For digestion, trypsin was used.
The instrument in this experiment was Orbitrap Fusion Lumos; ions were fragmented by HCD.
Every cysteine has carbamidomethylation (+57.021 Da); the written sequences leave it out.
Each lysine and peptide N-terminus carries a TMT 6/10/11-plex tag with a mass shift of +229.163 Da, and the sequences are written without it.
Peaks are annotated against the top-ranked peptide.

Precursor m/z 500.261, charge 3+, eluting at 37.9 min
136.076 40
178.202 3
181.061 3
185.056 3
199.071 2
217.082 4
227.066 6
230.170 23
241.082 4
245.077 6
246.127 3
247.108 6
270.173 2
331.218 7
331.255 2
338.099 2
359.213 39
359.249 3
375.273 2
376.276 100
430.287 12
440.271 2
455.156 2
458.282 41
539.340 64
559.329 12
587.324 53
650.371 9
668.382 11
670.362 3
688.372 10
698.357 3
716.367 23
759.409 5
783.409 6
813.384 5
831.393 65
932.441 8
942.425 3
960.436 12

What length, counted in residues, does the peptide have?
8 amino acid residues.

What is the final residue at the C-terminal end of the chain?
Lysine [K].

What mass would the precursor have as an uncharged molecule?
Take the m/z, subtract 1.00728, multiply what remains by 3, and you get 1497.761 Da.

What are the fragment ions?
- y1 +K, 376.276
- y2 +Y, 539.340
- y2^2+, 270.173
- y3 +E, 668.382
- y4 +D, 783.409
- b1 +E, 359.213
- b2 +V, 458.282
- b3 +E, 587.324
- b4 +E, 716.367
- b5 +D, 831.393
- b6 +E, 960.436
- y1-NH3, 359.249
- y3-H2O, 650.371
- b2-H2O, 440.271
- b4-H2O, 698.357
- b5-H2O, 813.384
- b6-H2O, 942.425
- a1, 331.218
- a2, 430.287
- a3, 559.329
- a4, 688.372
- a6, 932.441
- internal-ED-CO, 217.082
- internal-ED-H2O, 227.066
- internal-ED, 245.077
- imm. Y, 136.076
- cleaved tag, 230.170

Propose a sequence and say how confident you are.
EVEEDEYK
Posterior probability: 99%
Other candidates: none

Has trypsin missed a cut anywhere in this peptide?
No site was missed.